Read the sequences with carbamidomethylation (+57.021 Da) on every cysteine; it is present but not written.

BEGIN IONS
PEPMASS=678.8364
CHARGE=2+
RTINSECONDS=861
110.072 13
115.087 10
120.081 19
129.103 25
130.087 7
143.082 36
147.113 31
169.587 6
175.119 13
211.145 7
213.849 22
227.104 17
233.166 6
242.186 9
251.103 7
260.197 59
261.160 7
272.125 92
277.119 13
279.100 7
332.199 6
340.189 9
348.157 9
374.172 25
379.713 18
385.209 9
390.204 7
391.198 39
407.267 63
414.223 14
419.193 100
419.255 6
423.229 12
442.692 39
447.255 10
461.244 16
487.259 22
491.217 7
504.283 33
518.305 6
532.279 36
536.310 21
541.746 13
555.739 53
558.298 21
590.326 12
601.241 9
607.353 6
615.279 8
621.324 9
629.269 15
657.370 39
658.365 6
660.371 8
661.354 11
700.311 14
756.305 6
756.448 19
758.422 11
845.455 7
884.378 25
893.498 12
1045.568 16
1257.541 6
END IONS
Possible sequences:
- DYGQHVVAGTPGR - confident
Mods: none
Calculated monoisotopic mass: 1355.6582 Da
Precursor mass error: +0.0 ppm
Share of listed intensity explained: 16%
Backbone bonds with an ion: 8 of 12
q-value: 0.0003
From protein: Eukaryotic initiation factor 4A-III (eif4a3, Q7ZVA6)
Location: 149-161
Cleavage: one end was not made by the enzyme
Order not shown by the fragments: G3-Q4, G9-G12
Fragment annotation: 110.072 = immonium H | 175.119 = y1 | 251.103 = a2 | 279.100 = b2 | 447.255 = y9^2+ | 487.259 = y5 | 558.298 = y6 | 601.241 = b5 | 621.324 = y12^2+ | 657.370 = y7 | 700.311 = b6 | 756.448 = y8 | 893.498 = y9

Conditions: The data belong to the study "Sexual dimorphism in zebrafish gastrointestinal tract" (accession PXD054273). The material is from Danio rerio. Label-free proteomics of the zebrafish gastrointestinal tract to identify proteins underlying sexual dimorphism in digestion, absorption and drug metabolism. Protein cleavage by trypsin. Spectra from Q Exactive HF, fragmentation method HCD.